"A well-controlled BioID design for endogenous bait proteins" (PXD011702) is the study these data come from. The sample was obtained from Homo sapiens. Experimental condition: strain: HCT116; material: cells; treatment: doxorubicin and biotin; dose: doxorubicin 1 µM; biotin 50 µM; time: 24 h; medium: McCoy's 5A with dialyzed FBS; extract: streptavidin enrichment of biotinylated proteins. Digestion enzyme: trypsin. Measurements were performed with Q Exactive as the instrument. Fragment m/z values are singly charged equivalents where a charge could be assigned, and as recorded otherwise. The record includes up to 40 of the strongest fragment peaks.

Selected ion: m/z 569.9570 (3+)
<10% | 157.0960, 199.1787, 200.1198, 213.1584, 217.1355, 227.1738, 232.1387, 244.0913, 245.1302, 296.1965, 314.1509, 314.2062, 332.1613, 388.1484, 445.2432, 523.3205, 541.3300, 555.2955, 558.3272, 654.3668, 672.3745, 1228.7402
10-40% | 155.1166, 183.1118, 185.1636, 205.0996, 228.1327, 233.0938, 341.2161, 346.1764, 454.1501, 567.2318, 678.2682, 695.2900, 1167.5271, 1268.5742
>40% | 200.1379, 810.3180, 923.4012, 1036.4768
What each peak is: {"232.1387": "y2 +GR", "454.1501": "y3 +C[+119.0041]", "567.2318": "y4 +L", "695.2900": "y5 +Q", "810.3180": "y6 +D", "923.4012": "y7 +I", "1036.4768": "y8 +L", "1167.5271": "y9 +M", "1268.5742": "y10 +T", "228.1327": "b2 +NL", "341.2161": "b3 +L", "541.3300": "b5 +VT", "672.3745": "b6 +M", "678.2682": "y5-NH3", "523.3205": "b5-H2O", "200.1379": "a2", "185.1636": "internal-LV-CO", "199.1787": "internal-LL-CO", "205.0996": "internal-TM-CO", "213.1584": "internal-LV", "217.1355": "internal-ML-CO", "227.1738": "internal-LL", "233.0938": "internal-TM", "244.0913": "internal-DQ", "245.1302": "internal-ML", "296.1965": "internal-LVT-H2O", "314.1509": "internal-VTM-H2O", "314.2062": "internal-LVT", "332.1613": "internal-VTM", "346.1764": "internal-TML", "445.2432": "internal-LVTM"}
Rank 1: NLLVTMLIDQLC[+119.0041]GR (confidence 90%)
PTMs: cysteinylation on C12
Elemental formula: C71H126N20O22S3
Monoisotopic mass: 1706.8518 Da
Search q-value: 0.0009
Protein: Acetyl-CoA carboxylase 1 (ACACA, Q13085)
Location: 1038-1051
Observed mass: 1706.849 Da